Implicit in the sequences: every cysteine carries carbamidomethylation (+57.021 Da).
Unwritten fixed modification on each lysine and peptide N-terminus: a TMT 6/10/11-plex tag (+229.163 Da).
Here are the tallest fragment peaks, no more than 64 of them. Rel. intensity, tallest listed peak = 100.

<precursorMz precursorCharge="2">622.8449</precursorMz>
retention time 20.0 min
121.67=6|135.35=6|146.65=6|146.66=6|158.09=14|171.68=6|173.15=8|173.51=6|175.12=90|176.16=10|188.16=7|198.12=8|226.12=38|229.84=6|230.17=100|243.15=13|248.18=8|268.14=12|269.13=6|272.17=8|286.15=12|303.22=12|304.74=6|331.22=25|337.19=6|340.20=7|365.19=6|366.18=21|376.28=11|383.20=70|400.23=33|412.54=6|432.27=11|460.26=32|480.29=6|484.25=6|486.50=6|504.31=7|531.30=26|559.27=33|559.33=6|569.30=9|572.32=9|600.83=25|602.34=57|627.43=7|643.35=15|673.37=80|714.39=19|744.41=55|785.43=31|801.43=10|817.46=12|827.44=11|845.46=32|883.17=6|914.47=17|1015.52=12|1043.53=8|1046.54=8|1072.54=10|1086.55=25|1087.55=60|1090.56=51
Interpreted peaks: 175.12 -> y1, 400.23 -> y3, 572.32 -> y5, 643.35 -> y6, 714.39 -> y7, 785.43 -> y8, 914.47 -> y9, 331.22 -> b1, 460.26 -> b2, 531.30 -> b3, 602.34 -> b4, 673.37 -> b5, 744.41 -> b6, 845.46 -> b7, 158.09 -> y1-NH3, 286.15 -> y2-NH3, 383.20 -> y3-NH3, 484.25 -> y4-NH3, 827.44 -> b7-H2O, 303.22 -> a1, 432.27 -> a2, 817.46 -> a7, 198.12 -> int. PQ-CO, 226.12 -> int. PQ, 230.17 -> whole tag
Match: TEAAAATPQR [very high]
Monoisotopic mass: 1243.6724 Da
Precursor error: +2.3 ppm
Bonds covered: 8 of 9
From protein: BAG family molecular chaperone regulator 3 (Bag3, Q9JLV1)
Neutral mass: 1243.675 Da
Order taken from the database: P8-Q9

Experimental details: Organism of origin: Mus musculus. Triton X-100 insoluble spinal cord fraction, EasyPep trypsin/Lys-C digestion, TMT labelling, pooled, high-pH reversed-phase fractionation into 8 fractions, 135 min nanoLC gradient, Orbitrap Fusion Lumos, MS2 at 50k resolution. Recorded for this sample: material: spinal cord, Triton X-100 insoluble fraction; extract: 0.5% Triton X-100 insoluble fraction. Proteolysis: trypsin. Instrument | Orbitrap Fusion Lumos.